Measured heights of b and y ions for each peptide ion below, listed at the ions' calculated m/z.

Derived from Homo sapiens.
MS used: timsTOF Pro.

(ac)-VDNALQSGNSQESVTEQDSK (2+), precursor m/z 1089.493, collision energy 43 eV
371.1561;63 <b3>
442.1932;63 <b4>
477.2303;91 <y4>
555.2773;100 <b5>
606.2729;46 <y5>
683.3359;50 <b6>
707.3206;69 <y6>
770.3679;37 <b7>
806.3890;20 <y7>
893.4211;39 <y8>
1022.4637;40 <y9>
1028.4644;71 <b10>
1150.5222;64 <y10>
1285.5656;28 <b12>
1408.6187;69 <y13>
1495.6506;53 <y14>
1623.7092;16 <y15>

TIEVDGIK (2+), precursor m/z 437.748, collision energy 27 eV
344.1816;25 <b3>
432.2453;16 <y4>
531.3137;26 <y5>
660.3563;100 <y6>
773.4404;53 <y7>

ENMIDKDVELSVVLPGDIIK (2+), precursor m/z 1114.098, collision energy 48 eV
260.1969;76 <y2>
375.1333;100 <b3>
488.3079;82 <y4>
642.3821;78 <y6>
755.4662;55 <y7>
846.3662;9 <b7>
953.6030;49 <y9>
1040.6350;63 <y10>

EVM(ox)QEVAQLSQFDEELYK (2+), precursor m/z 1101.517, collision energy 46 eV
310.1761;89 <y2>
552.3028;31 <y4>
633.2549;100 <b5>
732.3232;87 <b6>
796.3723;62 <y6>
803.3604;70 <b7>
931.4189;73 <b8>
943.4407;90 <y7>
1044.5031;45 <b9>
1071.4993;99 <y8>
1131.5350;70 <b10>
1158.5314;55 <y9>
1569.7795;45 <y13>

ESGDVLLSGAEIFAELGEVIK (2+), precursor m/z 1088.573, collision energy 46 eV
488.1987;80 <b5>
601.2828;89 <b6>
658.4134;100 <y6>
714.3668;51 <b7>
787.4560;66 <y7>
801.3989;60 <b8>
858.4931;62 <y8>
929.4575;49 <b10>
1005.5615;57 <y9>
1058.5000;38 <b11>
1171.5841;30 <b12>
1247.6882;25 <y11>
1318.7253;73 <y12>
1375.7467;41 <y13>
1462.7788;78 <y14>
1575.8628;18 <y15>

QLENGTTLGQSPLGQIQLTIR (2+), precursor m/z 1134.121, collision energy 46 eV
288.2030;83 <y2>
389.2507;86 <y3>
502.3347;14 <y4>
630.3933;60 <y5>
643.3046;45 <b6>
743.4774;96 <y6>
857.4363;55 <b8>
871.5359;50 <y7>
914.4578;100 <b9>
928.5574;44 <y8>
1042.5164;30 <b10>
1129.5483;42 <b11>
1138.6942;58 <y10>
1225.7263;38 <y11>
1410.8064;53 <y13>
1523.8904;24 <y14>

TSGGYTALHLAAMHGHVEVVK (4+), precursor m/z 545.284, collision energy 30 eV
355.7134;100 <y6 2+>
452.7536;75 <y8 2+>
474.2922;51 <y4>
553.7924;17 <y10 2+>
567.2409;56 <b6>
572.2933;31 <b12 2+>
573.3607;40 <y5>
589.3110;72 <y11 2+>
645.8530;55 <y12 2+>
706.3430;89 <b14 2+>
710.4196;22 <y6>
714.3824;76 <y13 2+>
767.4410;80 <y7>
770.9245;58 <y14 2+>
803.3832;43 <b16 2+>
806.4431;67 <y15 2+>
856.9669;69 <y16 2+>
904.4999;41 <y8>
917.4387;42 <b18 2+>
1001.5051;86 <b10>
1106.5775;48 <y10>
1177.6146;30 <y11>
1290.6987;54 <y12>
1427.7576;27 <y13>

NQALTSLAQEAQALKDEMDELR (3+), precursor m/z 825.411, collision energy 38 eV
243.1088;43 <b2>
314.1459;65 <b3>
417.2456;68 <y3>
427.2299;56 <b4>
454.1949;13 <y7 2+>
528.2776;58 <b5>
615.3097;38 <b6>
663.3130;25 <y5>
674.3323;68 <y11 2+>
709.8508;65 <y12 2+>
774.3721;42 <y13 2+>
792.3557;59 <y6>
799.4308;42 <b8>
873.9200;74 <y15 2+>
907.3826;27 <y7>
973.9780;33 <y17 2+>
1024.5018;100 <y18 2+>
1035.4775;42 <y8>
1056.5320;52 <b10>
1081.0439;84 <y19 2+>
1116.5625;62 <y20 2+>
1127.5691;34 <b11>
1148.5616;82 <y9>
1180.5918;50 <y21 2+>
1219.5988;23 <y10>
1255.6277;53 <b12>

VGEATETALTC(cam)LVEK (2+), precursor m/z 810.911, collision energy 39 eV
276.1554;17 <y2>
286.1397;7 <b3>
357.1768;25 <b4>
375.2238;33 <y3>
458.2245;22 <b5>
488.3079;31 <y4>
587.2672;35 <b6>
648.3385;42 <y5>
688.3148;12 <b7>
749.3862;64 <y6>
759.3519;15 <b8>
862.4703;99 <y7>
872.4360;27 <b9>
933.5074;75 <y8>
973.4836;18 <b10>
1034.5551;100 <y9>
1133.5143;12 <b11>
1163.5977;54 <y10>
1246.5984;8 <b12>
1264.6454;20 <y11>
1335.6825;16 <y12>
1521.7465;15 <y14>

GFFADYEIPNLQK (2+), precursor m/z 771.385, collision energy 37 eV
352.1656;57 <b3>
538.2296;100 <b5>
599.3511;63 <y5>
712.4352;48 <y6>
830.3356;42 <b7>
841.4778;45 <y7>
943.4196;53 <b8>
1004.5411;49 <y8>
1119.5681;28 <y9>
1190.6052;34 <y10>
1337.6736;29 <y11>